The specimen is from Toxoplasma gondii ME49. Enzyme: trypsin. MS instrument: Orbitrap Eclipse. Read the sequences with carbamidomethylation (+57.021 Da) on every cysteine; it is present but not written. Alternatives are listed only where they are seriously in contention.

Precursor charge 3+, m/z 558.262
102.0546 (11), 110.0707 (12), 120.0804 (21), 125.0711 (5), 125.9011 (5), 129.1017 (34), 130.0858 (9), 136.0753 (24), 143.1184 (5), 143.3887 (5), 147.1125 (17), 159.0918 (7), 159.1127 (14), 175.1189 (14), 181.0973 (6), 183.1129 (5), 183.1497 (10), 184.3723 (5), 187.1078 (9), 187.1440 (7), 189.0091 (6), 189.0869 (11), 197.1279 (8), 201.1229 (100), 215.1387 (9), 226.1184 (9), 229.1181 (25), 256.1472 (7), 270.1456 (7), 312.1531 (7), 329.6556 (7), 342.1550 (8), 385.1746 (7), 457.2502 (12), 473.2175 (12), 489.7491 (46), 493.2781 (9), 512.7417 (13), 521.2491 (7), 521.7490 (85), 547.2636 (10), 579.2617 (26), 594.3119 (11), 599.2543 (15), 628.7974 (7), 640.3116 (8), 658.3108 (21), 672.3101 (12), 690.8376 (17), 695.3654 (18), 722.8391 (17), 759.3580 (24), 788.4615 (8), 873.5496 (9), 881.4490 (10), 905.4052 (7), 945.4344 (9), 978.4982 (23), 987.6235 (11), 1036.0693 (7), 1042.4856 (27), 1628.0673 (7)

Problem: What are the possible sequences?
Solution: DLTSVDPWTHM[Oxidation]AQR (confidence 99%)

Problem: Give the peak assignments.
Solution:
imm. H	110.0707
imm. W	159.0918
int(SV-CO)	159.1127
y1	175.1189
int(SV)	187.1078
int(LT-CO)	187.1440
int(TS)	189.0869
int(LT-H2O)	197.1279
a2	201.1229
int(LT)	215.1387
b2	229.1181
b3-H2O	312.1531
y5++	329.6556
y4-CH4SO	457.2502
y7++	473.2175
y8-CH4SO++	489.7491
y8-H2O++	512.7417
y4	521.2491
y8++	521.7490
y9-CH4SO++	547.2636
y9++	579.2617
y5-CH4SO	594.3119
y10++	628.7974
y11-CH4SO++	640.3116
y5	658.3108
y11++	672.3101
y12-CH4SO++	690.8376
y12++	722.8391
y6	759.3580
y7	945.4344
y8	1042.4856

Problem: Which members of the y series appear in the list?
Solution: y1, y4, y5, y6, y7, y8, y9, y10, y11 and y12.

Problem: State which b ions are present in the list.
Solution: b2.

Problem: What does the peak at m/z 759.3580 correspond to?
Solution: Identity of m/z 759.3580: y6 - the last 6 residues (THMAQR), charge 1+.